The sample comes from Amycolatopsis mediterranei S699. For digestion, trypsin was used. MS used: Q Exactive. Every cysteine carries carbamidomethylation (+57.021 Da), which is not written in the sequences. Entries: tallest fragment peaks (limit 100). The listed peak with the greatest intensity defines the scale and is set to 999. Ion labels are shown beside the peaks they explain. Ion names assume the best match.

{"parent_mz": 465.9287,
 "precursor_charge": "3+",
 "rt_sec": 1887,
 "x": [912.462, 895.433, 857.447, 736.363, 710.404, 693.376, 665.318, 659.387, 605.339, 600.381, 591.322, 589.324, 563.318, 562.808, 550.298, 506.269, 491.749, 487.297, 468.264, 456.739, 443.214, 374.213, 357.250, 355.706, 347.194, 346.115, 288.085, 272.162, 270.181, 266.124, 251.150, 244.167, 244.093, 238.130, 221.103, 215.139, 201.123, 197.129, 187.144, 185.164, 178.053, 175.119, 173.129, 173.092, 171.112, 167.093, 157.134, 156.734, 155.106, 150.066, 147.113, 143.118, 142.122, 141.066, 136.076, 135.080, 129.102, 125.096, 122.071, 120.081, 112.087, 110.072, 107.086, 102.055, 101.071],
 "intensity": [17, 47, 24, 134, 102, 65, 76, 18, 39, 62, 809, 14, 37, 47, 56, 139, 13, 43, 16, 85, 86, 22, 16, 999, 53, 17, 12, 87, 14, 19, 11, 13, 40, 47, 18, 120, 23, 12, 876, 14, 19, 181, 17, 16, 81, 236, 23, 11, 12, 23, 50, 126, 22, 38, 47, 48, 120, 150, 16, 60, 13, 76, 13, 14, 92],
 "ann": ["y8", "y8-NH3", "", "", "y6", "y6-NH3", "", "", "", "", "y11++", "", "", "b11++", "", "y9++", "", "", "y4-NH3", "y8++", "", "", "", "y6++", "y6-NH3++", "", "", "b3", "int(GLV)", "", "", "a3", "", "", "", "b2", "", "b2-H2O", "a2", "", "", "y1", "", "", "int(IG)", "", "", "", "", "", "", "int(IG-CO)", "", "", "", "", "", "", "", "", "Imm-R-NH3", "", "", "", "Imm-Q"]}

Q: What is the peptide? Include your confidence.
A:
#1 TIGLVSDPQGRPR 99%

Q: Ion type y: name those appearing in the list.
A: y1, y6, y8, y9 and y11.

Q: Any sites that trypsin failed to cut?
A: Missed sites: 0.

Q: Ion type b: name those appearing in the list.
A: b2, b3 and b11.